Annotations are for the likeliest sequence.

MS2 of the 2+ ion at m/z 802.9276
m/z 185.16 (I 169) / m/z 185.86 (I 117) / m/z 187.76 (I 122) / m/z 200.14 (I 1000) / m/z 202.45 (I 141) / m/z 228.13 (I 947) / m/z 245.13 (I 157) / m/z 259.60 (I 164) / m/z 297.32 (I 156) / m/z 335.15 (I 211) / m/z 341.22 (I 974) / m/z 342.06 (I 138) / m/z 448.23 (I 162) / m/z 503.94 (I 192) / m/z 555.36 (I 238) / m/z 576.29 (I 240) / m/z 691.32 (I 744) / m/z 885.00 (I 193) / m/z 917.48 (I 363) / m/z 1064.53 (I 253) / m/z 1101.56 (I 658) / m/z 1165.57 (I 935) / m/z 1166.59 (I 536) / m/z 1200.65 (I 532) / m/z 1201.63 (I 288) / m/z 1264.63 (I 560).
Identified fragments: {"335.15": "y3 +CGR", "448.23": "y4 +L", "576.29": "y5 +Q", "691.32": "y6 +D", "917.48": "y8 +LI", "1064.53": "y9 +M(+15.99)", "1165.57": "y10 +T", "1264.63": "y11 +V", "228.13": "b2 +NL", "341.22": "b3 +L", "1101.56": "y10-CH4SO", "200.14": "a2"}
Possible peptides:
#1 NLLVTM(+15.99)LIDQLCGR - 99%
Formula: C68H121N19O21S2; Calculated mass: 1603.8426 Da; Precursor error: -1.2 ppm; Bond coverage: 9 of 13; Source protein: Acetyl-CoA carboxylase 1 (ACACA, Q13085); Protein positions: 1038-1051

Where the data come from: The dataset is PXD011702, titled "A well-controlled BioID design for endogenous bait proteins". Sample source (organism): Homo sapiens. Recorded for this sample: strain: HCT116; material: cells; treatment: doxorubicin and biotin; dose: doxorubicin 1 µM; biotin 50 µM; time: 24 h; medium: McCoy's 5A with dialyzed FBS; extract: streptavidin enrichment of biotinylated proteins. Protein cleavage by trypsin. Acquired on Q Exactive. The software merged each recognised isotope cluster into one peak at charge 1.